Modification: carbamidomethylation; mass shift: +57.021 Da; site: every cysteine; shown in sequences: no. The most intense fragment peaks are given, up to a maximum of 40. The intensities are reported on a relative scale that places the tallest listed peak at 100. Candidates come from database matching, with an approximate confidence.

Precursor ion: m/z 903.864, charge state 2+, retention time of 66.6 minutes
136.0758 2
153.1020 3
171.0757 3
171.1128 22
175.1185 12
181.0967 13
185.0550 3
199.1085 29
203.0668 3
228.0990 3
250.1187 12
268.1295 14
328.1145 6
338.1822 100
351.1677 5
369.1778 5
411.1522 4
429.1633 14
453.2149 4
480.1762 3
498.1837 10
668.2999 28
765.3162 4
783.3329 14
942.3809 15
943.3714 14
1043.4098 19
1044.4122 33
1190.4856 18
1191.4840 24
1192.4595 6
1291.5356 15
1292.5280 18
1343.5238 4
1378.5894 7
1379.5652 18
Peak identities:
175.1185	y1
338.1822	y2
453.2149	y3
668.2999	y6
942.3809	y8
1043.4098	y9
1190.4856	y10
1291.5356	y11
1378.5894	y12
328.1145	b3
429.1633	b4
765.3162	y7-NH3
411.1522	b4-H2O
498.1837	b5-H2O
203.0668	a2
171.1128	int(PT-CO)
181.0967	int(PT-H2O)
199.1085	int(PT)
136.0758	Y immonium
1191.4840	y10 isotope
1292.5280	y11 isotope
What it could be:
1. DDPTSTFTCNGGTDYR, probability 99%
Modifications: only the fixed ones
Chemical formula: C73H107N21O31S
Intensity explained: 72%
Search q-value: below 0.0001
From protein: Thaumatin-like protein (LOC100804547, I1K6M9)
Residues: 204-219
Observed mass: 1805.713 Da
Stretches of unproven order: D1-P3, C9-N10, G11-T13

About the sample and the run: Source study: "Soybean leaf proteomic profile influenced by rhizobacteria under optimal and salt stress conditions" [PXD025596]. Taxon: Glycine max. Experimental condition: material: leaf; setting: growth chamber, vermiculite; time: 28 days after planting. The proteins underwent trypsin digestion. Instrument = Q Exactive HF.